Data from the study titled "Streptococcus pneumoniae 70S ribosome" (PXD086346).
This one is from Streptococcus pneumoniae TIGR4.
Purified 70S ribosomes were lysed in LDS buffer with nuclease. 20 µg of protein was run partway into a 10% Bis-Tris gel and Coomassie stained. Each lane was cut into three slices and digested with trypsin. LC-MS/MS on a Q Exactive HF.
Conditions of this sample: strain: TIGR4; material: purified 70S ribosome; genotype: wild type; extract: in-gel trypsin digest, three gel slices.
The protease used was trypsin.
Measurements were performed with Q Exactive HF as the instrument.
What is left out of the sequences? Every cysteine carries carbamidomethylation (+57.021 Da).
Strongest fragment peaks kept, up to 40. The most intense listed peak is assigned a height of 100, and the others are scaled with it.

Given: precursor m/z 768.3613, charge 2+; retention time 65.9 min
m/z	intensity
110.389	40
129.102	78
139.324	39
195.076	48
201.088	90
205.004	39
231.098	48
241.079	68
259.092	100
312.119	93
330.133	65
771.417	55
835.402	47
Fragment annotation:
259.092  b2 +EE
330.133  b3 +A
129.102  y1-H2O
241.079  b2-H2O
312.119  b3-H2O
231.098  a2
201.088  internal-EA
Top candidate: EEAEELGM(+15.99)ELLEK
Estimated confidence: about even
Could also be: none close